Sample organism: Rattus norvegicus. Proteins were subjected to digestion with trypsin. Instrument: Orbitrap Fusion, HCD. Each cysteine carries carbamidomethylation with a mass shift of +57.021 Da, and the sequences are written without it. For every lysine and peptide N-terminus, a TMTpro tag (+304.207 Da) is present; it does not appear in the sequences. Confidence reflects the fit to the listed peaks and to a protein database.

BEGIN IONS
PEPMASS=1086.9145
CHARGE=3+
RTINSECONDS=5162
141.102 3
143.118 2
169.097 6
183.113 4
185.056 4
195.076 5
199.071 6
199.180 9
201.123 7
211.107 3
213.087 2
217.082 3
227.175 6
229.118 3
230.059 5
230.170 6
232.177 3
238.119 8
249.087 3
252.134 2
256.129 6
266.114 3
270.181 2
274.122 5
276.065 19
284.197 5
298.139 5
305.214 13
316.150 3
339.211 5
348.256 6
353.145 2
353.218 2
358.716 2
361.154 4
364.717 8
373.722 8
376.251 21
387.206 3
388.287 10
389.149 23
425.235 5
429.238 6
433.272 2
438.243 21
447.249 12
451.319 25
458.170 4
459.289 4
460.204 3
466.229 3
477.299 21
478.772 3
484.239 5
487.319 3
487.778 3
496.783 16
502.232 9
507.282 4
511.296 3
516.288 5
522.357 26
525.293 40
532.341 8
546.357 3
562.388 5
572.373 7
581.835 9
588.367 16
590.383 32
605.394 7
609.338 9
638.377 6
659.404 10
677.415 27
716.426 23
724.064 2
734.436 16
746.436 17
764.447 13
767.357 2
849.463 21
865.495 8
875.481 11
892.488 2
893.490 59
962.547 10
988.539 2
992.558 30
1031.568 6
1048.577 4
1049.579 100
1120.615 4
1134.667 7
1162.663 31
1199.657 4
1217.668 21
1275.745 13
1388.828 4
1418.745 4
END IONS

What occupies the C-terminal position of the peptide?
Lysine [K].

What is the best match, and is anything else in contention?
{"ATLSSEVGIIICDISNPASLDEM[+15.9949]AK": 0.90}

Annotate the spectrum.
{"y1": 451.319, "y2": 522.357, "b1": 376.251, "b2": 477.299, "b3": 590.383, "b4": 677.415, "b5": 764.447, "b6": 893.490, "b7": 992.558, "b8": 1049.579, "b9": 1162.663, "b10": 1275.745, "b11": 1388.828, "y3-CH4SO": 605.394, "y4-CH4SO": 734.436, "y5-CH4SO": 849.463, "y6-CH4SO": 962.547, "y8-CH4SO": 1120.615, "y9-CH4SO": 1217.668, "y11-CH4SO": 1418.745, "b2-H2O": 459.289, "b3-H2O": 572.373, "b4-H2O": 659.404, "b5-H2O": 746.436, "b6-H2O": 875.481, "b8-H2O": 1031.568, "a1": 348.256, "a3": 562.388, "a6": 865.495, "a9": 1134.667, "int(PA-CO)": 141.102, "int(PA)": 169.097, "int(LS-H2O)": 183.113, "int(SE-H2O)": 199.071, "int(II-CO)": 199.180, "int(LS)": 201.123, "int(EV-H2O)": 211.107, "int(SE)": 217.082, "int(II)": 227.175, "int(EV)": 229.118, "int(PAS-H2O)": 238.119, "int(PAS)": 256.129, "int(VGI)": 270.181, "int(IC)": 274.122, "int(CD)": 276.065, "int(GII)": 284.197, "int(SEV-H2O)": 298.139, "int(SEV)": 316.150, "int(IIC)": 387.206, "int(ICD)": 389.149, "int(PASLD)": 484.239, "int(IICD)": 502.232, "tag ion": 305.214}

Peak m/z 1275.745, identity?
The peak at m/z 1275.745 comes from b10, that is, the first 10 residues (ATLSSEVGII), charge 1+.

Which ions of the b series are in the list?
b1, b2, b3, b4, b5, b6, b7, b8, b9, b10 and b11.

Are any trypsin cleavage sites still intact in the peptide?
The peptide contains none.

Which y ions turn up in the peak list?
y1 and y2.